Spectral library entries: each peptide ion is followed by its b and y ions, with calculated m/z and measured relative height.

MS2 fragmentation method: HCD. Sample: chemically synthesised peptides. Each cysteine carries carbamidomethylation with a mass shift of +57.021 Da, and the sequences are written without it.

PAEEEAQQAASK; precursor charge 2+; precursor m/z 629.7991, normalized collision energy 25
```
147.113 [20] = y1,
169.097 [100] = b2,
234.145 [53] = y2,
298.140 [68] = b3,
305.182 [37] = y3,
376.219 [34] = y4,
427.182 [56] = b4,
504.278 [30] = y5,
545.754 [13] = y10++,
556.225 [38] = b5,
581.273 [12] = y11++,
627.262 [31] = b6,
632.336 [39] = y6,
703.373 [62] = y7,
755.321 [16] = b7,
832.416 [56] = y8,
883.379 [16] = b8,
954.416 [16] = b9,
961.458 [53] = y9,
1025.453 [22] = b10,
1090.501 [96] = y10,
1161.538 [41] = y11
```

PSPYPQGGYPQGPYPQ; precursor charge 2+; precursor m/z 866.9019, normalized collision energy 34
```
147.076 [17] = y1,
185.092 [2] = b2,
244.129 [100] = y2,
282.145 [2] = b3,
407.193 [3] = y3,
445.208 [5] = b4,
504.245 [2] = y4,
542.261 [1] = b5,
561.267 [5] = y5,
670.320 [3] = b6,
689.325 [1] = y6,
727.341 [2] = b7,
784.362 [2] = b8,
786.378 [11] = y7,
947.426 [7] = b9,
949.441 [1] = y8,
1044.479 [1] = b10,
1172.537 [2] = b11,
1229.559 [2] = b12,
1288.596 [1] = y12,
1326.611 [1] = b13,
1489.675 [2] = b14
```

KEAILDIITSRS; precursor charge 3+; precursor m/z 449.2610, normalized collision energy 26
```
106.050 [1] = y1,
225.619 [2] = y4++,
258.145 [2] = b2,
262.151 [1] = y2,
278.179 [1] = b5++,
282.161 [7] = y5++,
329.182 [1] = b3,
335.692 [2] = b6++,
338.703 [1] = y6++,
349.183 [14] = y3,
392.234 [1] = b7++,
442.266 [11] = b4,
448.776 [1] = b8++,
450.231 [100] = y4,
499.300 [1] = b9++,
555.350 [7] = b5,
563.315 [44] = y5,
620.867 [1] = b11++,
670.377 [56] = b6,
676.399 [5] = y6,
783.461 [44] = b7,
791.426 [3] = y7,
896.545 [2] = b8
```

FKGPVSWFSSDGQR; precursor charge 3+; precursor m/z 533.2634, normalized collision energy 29
```
175.119 [6] = y1,
276.171 [8] = b2,
325.149 [2] = y6++,
360.199 [28] = y3,
398.683 [3] = y7++,
401.716 [2] = b7++,
475.226 [19] = y4,
529.313 [7] = b5,
562.258 [41] = y5,
616.345 [10] = b6,
649.290 [100] = y6,
796.358 [39] = y7,
802.425 [20] = b7,
949.493 [3] = b8,
982.438 [1] = y8,
1069.470 [2] = y9
```

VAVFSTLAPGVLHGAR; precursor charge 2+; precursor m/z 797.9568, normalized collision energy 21
```
171.113 [3] = b2,
175.119 [1] = y1,
246.156 [1] = y2,
270.181 [8] = b3,
303.178 [5] = y3,
403.735 [1] = y8++,
417.250 [4] = b4,
440.236 [6] = y4,
495.796 [1] = y10++,
504.282 [2] = b5,
546.320 [1] = y11++,
553.320 [7] = y5,
589.836 [4] = y12++,
605.329 [4] = b6,
652.389 [1] = y6,
663.370 [14] = y13++,
709.410 [3] = y7,
712.904 [10] = y14++,
718.413 [10] = b7,
748.423 [2] = y15++,
789.451 [32] = b8,
806.463 [100] = y8,
877.500 [47] = y9,
990.584 [13] = y10,
1042.593 [1] = b11,
1091.632 [8] = y11,
1155.677 [1] = b12,
1178.664 [10] = y12,
1292.736 [2] = b13,
1325.732 [4] = y13,
1420.795 [1] = b15
```

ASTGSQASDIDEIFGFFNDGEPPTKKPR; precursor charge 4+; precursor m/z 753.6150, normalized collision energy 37
```
159.076 [4] = b2,
175.119 [6] = y1,
260.124 [1] = b3,
272.172 [26] = y2,
315.208 [1] = y5++,
317.146 [1] = b4,
363.735 [7] = y6++,
400.267 [14] = y3,
404.178 [2] = b5,
412.261 [49] = y7++,
505.293 [9] = y9++,
528.362 [5] = y4,
532.236 [6] = b6,
562.807 [7] = y10++,
603.273 [6] = b7,
619.828 [15] = y11++,
629.409 [3] = y5,
690.305 [2] = b8,
693.362 [17] = y12++,
726.462 [15] = y6,
766.896 [9] = y13++,
795.407 [27] = y14++,
805.332 [8] = b9,
823.515 [100] = y7,
868.941 [19] = y15++,
918.416 [4] = b10,
925.483 [2] = y16++,
952.557 [3] = y8,
990.005 [1] = y17++,
1009.579 [18] = y9,
1033.443 [5] = b11,
1047.518 [1] = y18++,
1104.060 [1] = y19++,
1124.606 [7] = y10,
1162.486 [8] = b12,
1238.649 [8] = y11,
1275.570 [1] = b13,
1385.717 [3] = y12,
1589.807 [1] = y14
```

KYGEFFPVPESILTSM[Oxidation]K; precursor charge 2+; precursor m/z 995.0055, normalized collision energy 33
```
147.113 [17] = y1,
292.166 [17] = b2,
294.148 [28] = y2,
349.187 [6] = b3,
381.180 [40] = y3,
478.230 [24] = b4,
482.228 [44] = y4,
595.312 [38] = y5,
625.298 [43] = b5,
708.396 [10] = y6,
772.366 [97] = b6,
795.428 [13] = y7,
869.419 [12] = b7,
924.471 [11] = y8,
968.488 [91] = b8,
1021.523 [86] = y9,
1120.592 [7] = y10,
1194.583 [10] = b10,
1217.645 [100] = y11,
1281.615 [11] = b11,
1364.713 [27] = y12,
1394.699 [22] = b12,
1507.783 [11] = b13,
1511.781 [5] = y13
```

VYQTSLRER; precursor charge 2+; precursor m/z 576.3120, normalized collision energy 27
```
175.119 [100] = y1,
263.139 [41] = b2,
304.162 [15] = y2,
330.693 [4] = y5++,
381.217 [11] = y6++,
391.198 [24] = b3,
445.246 [62] = y7++,
460.263 [7] = y3,
492.245 [8] = b4,
526.778 [77] = y8++,
573.347 [9] = y4,
660.379 [15] = y5,
761.426 [32] = y6,
848.462 [16] = b7,
889.485 [30] = y7,
977.505 [77] = b8,
1052.548 [5] = y8
```

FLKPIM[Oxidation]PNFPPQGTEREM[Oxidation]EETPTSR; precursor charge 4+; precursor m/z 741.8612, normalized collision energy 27
```
175.119 [2] = y1,
261.160 [7] = b2,
373.717 [5] = b6++,
460.251 [2] = y4,
479.265 [10] = b8++,
552.799 [16] = b9++,
561.299 [3] = y5,
588.600 [8] = y15+++,
620.951 [100] = y16+++,
690.342 [2] = y6,
740.339 [4] = y19+++,
741.330 [4] = y12++,
746.427 [16] = b6,
769.841 [6] = y13++,
833.870 [4] = y14++,
859.397 [4] = y22+++,
882.397 [48] = y15++,
902.095 [4] = y23+++,
930.923 [65] = y16++,
957.523 [8] = b8,
1004.457 [8] = y17++,
1104.591 [16] = b9,
1110.005 [5] = y19++
```

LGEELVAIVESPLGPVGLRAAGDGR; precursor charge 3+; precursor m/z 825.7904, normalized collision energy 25
```
171.113 [1] = b2,
175.119 [1] = y1,
232.140 [3] = y2,
300.155 [2] = b3,
429.198 [4] = b4,
534.799 [1] = y11++,
542.282 [5] = b5,
563.310 [1] = y12++,
641.350 [6] = b6,
668.378 [7] = y14++,
702.364 [1] = y7,
711.894 [11] = y15++,
712.388 [13] = b7,
776.416 [14] = y16++,
825.472 [22] = b8,
825.950 [100] = y17++,
882.492 [17] = y18++,
918.010 [30] = y19++,
924.540 [3] = b9,
967.545 [14] = y20++,
1024.087 [3] = y21++,
1053.583 [1] = b10,
1088.608 [2] = y22++,
1140.615 [1] = b11,
1181.640 [1] = y24++
```